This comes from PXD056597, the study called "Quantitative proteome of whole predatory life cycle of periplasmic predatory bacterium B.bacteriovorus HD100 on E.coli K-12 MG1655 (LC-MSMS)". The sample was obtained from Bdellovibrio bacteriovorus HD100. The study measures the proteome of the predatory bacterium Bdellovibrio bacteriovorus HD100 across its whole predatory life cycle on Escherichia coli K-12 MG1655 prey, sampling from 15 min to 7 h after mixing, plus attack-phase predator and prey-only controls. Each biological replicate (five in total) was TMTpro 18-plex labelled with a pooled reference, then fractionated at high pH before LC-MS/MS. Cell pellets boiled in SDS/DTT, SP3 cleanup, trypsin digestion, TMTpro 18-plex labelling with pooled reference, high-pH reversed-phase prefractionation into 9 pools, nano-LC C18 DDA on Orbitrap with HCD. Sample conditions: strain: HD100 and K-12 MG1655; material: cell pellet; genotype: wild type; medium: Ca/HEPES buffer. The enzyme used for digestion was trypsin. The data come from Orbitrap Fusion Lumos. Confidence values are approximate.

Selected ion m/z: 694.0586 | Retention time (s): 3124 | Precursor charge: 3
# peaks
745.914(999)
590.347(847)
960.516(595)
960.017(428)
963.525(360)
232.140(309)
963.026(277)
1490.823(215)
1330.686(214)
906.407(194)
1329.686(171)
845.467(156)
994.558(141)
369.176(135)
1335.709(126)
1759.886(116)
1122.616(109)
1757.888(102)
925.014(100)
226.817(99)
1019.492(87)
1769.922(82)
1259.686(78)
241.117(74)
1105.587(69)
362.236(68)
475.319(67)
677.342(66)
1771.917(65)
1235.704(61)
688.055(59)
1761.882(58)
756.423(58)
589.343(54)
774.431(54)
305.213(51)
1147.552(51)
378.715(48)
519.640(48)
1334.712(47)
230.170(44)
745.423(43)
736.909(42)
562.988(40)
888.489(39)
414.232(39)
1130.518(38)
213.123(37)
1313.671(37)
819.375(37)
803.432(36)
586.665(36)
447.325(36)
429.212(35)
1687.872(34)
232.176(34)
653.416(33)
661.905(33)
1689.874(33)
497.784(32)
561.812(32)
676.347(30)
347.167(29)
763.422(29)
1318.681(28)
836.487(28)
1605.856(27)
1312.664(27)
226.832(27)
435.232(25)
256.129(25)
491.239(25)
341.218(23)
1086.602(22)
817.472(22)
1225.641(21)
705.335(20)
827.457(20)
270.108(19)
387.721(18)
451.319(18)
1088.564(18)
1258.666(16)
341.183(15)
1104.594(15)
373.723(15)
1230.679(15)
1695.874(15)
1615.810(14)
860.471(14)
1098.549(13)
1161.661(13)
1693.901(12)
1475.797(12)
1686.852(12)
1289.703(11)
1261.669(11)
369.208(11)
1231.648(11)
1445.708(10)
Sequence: [+304.2071]-GLDPSAIQGTGK[+304.2071]DGR
Posterior probability: 99%
Next best: none close
PTMs: a TMTpro tag on the N-terminus and a TMTpro tag on K12
Monoisotopic mass: 2079.1570 Da
Backbone bonds with an ion: 10 of 14
Protein: Dihydrolipoyllysine-residue succinyltransferase component of 2-oxoglutarate dehydrogenase complex (sucB, Q6MJP1)
Residues: 134-148
Protein's organism: Bdellovibrio bacteriovorus
Observed mass: 2079.154 Da
Identified fragments: 232.14 (y2); 347.17 (y3); 836.49 (y5); 994.56 (y7); 497.78 (y7(2+)); 1122.62 (y8); 561.81 (y8(2+)); 1235.70 (y9); 1490.82 (y12); 745.91 (y12(2+)); 1605.86 (y13); 803.43 (y13(2+)); 362.24 (b1); 475.32 (b2); 590.35 (b3); 774.43 (b5); 845.47 (b6); 1086.60 (b8); 925.01 (b13(2+)); 1105.59 (y8-NH3); 1289.70 (y10-NH3); 736.91 (y12-H2O(2+)); 756.42 (b5-H2O); 827.46 (b6-H2O); 447.33 (a2); 817.47 (a6); 688.06 (parent-H2O(3+)); 256.13 (internal PSA); 305.21 (cleaved tag)